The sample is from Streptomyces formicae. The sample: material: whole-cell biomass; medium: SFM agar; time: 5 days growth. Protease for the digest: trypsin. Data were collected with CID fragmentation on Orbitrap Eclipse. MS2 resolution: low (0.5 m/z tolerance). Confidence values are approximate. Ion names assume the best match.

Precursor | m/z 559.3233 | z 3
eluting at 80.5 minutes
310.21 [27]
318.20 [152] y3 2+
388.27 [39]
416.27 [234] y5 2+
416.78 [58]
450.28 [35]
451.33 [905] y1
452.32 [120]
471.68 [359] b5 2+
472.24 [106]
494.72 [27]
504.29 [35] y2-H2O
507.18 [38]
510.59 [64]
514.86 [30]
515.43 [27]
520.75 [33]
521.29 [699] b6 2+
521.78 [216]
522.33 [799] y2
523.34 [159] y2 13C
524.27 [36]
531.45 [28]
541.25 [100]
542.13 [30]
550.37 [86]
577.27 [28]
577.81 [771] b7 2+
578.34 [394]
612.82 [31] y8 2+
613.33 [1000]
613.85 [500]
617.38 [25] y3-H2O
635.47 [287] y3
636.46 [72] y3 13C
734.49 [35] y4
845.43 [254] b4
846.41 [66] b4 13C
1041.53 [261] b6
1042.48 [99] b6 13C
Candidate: [TMTpro]-FDDYPVLAK[TMTpro] (99%)
Molecular formula: C67[13C]14H124N12[15N]4O21
Error: +0.2 ppm
Intensity explained: 63%
Cleavages seen: 6 of 8
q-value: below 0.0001
Source protein: Putative iron-regulated membrane protein, Iron-uptake factor PiuB (KY5_7653, A0A291QLU1)
Residues: 384-392
Species: Streptomyces formicae
Neutral mass: 1674.948 Da
Order taken from the database: D2-Y4